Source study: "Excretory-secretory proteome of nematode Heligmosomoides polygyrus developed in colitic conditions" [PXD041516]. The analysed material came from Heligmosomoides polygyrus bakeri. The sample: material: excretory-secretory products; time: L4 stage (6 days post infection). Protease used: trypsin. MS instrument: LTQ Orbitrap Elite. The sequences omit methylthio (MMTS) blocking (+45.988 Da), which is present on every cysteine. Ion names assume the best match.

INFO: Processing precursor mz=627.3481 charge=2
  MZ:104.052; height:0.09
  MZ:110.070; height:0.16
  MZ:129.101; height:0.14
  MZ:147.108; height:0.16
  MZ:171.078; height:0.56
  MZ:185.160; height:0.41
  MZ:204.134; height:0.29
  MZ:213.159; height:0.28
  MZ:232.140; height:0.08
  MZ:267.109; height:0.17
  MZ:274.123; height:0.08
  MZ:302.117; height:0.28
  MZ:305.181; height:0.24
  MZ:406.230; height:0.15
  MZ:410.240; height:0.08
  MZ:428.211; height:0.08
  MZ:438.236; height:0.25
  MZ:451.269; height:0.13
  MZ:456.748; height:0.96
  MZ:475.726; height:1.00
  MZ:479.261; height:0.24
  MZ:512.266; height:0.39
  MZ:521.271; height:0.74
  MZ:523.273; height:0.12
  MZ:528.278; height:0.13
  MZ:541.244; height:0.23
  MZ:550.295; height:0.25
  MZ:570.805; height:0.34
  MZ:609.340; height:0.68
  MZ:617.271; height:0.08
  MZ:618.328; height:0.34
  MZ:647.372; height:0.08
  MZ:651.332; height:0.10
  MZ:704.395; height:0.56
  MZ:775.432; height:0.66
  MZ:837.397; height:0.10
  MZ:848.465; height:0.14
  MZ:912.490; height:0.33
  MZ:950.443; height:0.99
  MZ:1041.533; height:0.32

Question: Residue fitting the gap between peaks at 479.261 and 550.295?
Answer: The observed gap, 71.034, agrees with the residue mass of alanine (A), 71.037.

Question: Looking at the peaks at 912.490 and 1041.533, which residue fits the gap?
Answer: The interval measures 129.043 and matches glutamate (E), residue mass 129.043.

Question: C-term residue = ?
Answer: Residue: lysine (K).

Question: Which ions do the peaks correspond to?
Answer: y(2) +GK (204.134); y(3) +T (305.181); y(4) +T (406.230); y(7) +GIA (647.372); y(8) +G (704.395); y(9) +A (775.432); y(10) +H (912.490); y(10)^2 (456.748); y(11) +E (1041.533); y(11)^2 (521.271); y(12)^2 +V (570.805); b(2) +LV (213.159); b(4) +EH (479.261); b(5) +A (550.295); b(9) (848.465); y(1)-H2O (129.101); y(11)-H2O^2 (512.266); a(4) (451.269); internal-EH (267.109); H immonium (110.070)

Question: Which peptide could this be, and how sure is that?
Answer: LVEHAGGIATTGK
Confidence in the match: very strong

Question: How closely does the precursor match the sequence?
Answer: The calculated m/z is 627.3461, so the error is +3.3 ppm.

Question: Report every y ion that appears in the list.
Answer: y2, y3, y4, y7, y8, y9, y10, y11 and y12.